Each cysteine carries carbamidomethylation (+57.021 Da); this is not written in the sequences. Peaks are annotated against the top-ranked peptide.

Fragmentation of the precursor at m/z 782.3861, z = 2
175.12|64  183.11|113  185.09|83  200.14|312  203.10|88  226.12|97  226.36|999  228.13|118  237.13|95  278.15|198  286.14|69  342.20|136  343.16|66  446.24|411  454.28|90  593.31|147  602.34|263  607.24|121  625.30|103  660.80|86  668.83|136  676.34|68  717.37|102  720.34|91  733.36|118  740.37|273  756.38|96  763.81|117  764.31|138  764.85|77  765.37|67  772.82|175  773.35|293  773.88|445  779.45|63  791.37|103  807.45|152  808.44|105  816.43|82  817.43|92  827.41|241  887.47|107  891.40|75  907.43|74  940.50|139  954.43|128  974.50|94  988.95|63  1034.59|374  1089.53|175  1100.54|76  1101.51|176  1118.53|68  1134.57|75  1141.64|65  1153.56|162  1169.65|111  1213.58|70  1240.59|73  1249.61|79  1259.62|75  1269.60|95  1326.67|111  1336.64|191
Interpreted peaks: 278.15 -> y2+ +MK; 446.24 -> y4+ +PA; 593.31 -> y5+ +F; 756.38 -> y6+ +Y; 827.41 -> y7+ +A; 940.50 -> y8+ +I; 1134.57 -> y10+ +GH; 1249.61 -> y11+ +N(+0.98); 625.30 -> y11++; 1336.64 -> y12+ +S; 668.83 -> y12++; 228.13 -> b2+ +QV; 1118.53 -> b10+; 607.24 -> b6-NH3+; 720.34 -> b7-NH3+; 791.37 -> b8-NH3+; 954.43 -> b9-NH3+; 1101.51 -> b10-NH3+; 1269.60 -> b12-NH3+; 200.14 -> a2+; 773.88 -> precursor-NH3++
Proposed peptide: QVSN(+0.98)GHIAYFPAMK, 99%
Modifications: deamidation on N4
Elemental formula: C71H106N18O20S
Intensity explained: 37%
Protein: Nck-associated protein 1 (NCKAP1, Q9Y2A7)
Protein's organism: Homo sapiens
Observed mass: 1562.758 Da

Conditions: The sample was taken from Homo sapiens. Experimental condition: strain: MCF7; material: cells; extract: pan-14-3-3 immunoprecipitation. The protease used was trypsin. Fragmentation: HCD; instrument: Orbitrap Exploris 480.